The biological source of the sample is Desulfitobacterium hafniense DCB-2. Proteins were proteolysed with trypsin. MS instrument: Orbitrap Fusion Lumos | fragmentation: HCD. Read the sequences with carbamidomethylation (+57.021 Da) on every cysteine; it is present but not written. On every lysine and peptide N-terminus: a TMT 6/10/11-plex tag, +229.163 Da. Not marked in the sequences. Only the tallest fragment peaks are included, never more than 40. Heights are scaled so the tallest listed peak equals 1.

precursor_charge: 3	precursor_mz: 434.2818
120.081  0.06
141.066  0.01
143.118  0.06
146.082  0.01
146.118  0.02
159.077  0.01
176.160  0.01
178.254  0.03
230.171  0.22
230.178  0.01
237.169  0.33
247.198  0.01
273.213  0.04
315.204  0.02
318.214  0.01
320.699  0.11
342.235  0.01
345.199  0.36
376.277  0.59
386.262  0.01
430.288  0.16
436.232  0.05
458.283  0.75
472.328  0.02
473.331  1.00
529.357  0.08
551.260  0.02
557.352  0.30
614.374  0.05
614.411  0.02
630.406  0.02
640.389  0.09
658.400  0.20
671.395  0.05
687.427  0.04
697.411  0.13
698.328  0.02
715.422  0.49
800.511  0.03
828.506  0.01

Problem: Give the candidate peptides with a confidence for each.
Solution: DLVTGLPK [very strong, 99%]

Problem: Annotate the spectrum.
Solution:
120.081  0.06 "?"
141.066  0.01 "TG-H2O internal"
143.118  0.06 "?"
146.082  0.01 "?"
146.118  0.02 "?"
159.077  0.01 "TG internal"
176.160  0.01 "?"
178.254  0.03 "?"
230.171  0.22 "intact tag"
230.178  0.01 "?"
237.169  0.33 "y2++"
247.198  0.01 "?"
273.213  0.04 "?"
315.204  0.02 "?"
318.214  0.01 "?"
320.699  0.11 "?"
342.235  0.01 "?"
345.199  0.36 "b1+"
376.277  0.59 "y1+"
386.262  0.01 "?"
430.288  0.16 "a2+"
436.232  0.05 "?"
458.283  0.75 "b2+"
472.328  0.02 "?"
473.331  1.00 "y2+"
529.357  0.08 "a3+"
551.260  0.02 "?"
557.352  0.30 "b3+"
614.374  0.05 "?"
614.411  0.02 "?"
630.406  0.02 "a4+"
640.389  0.09 "b4-H2O+"
658.400  0.20 "b4+"
671.395  0.05 "?"
687.427  0.04 "a5+"
697.411  0.13 "b5-H2O+"
698.328  0.02 "?"
715.422  0.49 "b5+"
800.511  0.03 "a6+"
828.506  0.01 "b6+"

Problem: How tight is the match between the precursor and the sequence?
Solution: Calc. m/z 434.2795, error +5.2 ppm.

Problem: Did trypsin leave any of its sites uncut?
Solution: No, none.

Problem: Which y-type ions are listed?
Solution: y1 and y2.